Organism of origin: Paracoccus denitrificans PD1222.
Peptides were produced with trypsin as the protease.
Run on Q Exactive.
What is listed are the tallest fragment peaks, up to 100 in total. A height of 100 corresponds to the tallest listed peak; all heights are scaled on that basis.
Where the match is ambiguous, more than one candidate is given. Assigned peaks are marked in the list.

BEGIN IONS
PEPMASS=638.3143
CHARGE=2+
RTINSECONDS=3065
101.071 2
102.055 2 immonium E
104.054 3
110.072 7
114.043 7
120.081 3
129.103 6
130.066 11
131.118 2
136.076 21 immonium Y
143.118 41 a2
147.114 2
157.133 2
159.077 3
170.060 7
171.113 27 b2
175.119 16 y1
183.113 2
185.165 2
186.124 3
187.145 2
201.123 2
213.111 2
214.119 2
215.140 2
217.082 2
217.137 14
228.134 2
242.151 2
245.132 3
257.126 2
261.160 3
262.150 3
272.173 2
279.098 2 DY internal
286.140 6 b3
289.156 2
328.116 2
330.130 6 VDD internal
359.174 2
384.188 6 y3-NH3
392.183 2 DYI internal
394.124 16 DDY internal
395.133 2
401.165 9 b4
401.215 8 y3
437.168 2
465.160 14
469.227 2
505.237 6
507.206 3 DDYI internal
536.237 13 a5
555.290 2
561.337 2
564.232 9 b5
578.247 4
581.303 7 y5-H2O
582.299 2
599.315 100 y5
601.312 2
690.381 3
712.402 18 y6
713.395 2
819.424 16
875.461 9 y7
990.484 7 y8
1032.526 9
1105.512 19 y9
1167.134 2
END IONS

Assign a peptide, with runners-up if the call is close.
AVDDYIPTPER, near certain, 99%